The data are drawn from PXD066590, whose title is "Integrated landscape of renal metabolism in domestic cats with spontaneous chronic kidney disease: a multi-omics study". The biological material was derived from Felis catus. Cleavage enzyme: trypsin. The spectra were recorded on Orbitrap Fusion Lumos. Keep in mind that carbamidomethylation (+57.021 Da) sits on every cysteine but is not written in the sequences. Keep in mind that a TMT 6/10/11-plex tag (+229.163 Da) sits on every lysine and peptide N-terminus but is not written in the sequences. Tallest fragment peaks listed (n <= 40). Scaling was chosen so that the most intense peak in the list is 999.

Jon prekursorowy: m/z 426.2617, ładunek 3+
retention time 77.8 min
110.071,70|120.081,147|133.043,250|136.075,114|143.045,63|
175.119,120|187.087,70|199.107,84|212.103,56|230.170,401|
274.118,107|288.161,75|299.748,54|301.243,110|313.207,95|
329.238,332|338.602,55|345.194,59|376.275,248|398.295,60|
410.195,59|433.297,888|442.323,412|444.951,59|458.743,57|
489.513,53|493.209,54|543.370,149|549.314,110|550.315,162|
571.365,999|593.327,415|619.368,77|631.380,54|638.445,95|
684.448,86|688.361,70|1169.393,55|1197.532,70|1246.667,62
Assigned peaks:
m/z 376.275: y1 +K
m/z 433.297: y2 +G
m/z 593.327: y3 +C
m/z 329.238: b1 +V
m/z 442.323: b2 +L
m/z 571.365: b3 +E
m/z 684.448: b4 +L
m/z 345.194: y4-NH3(2+)
m/z 301.243: a1
m/z 543.370: a3
m/z 133.043: Imm-C(cam)
m/z 230.170: tag ion
Suggested sequence: VLELCGK, confident
Formula: C51[13C]8H103N11[15N]2O15S | Precursor error: +0.5 ppm | Share of listed intensity explained: 66% | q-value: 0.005 | Protein: ES1 protein homolog, mitochondrial (A0ABI7YWJ1) | Residues: 227-233 | Species: Felis catus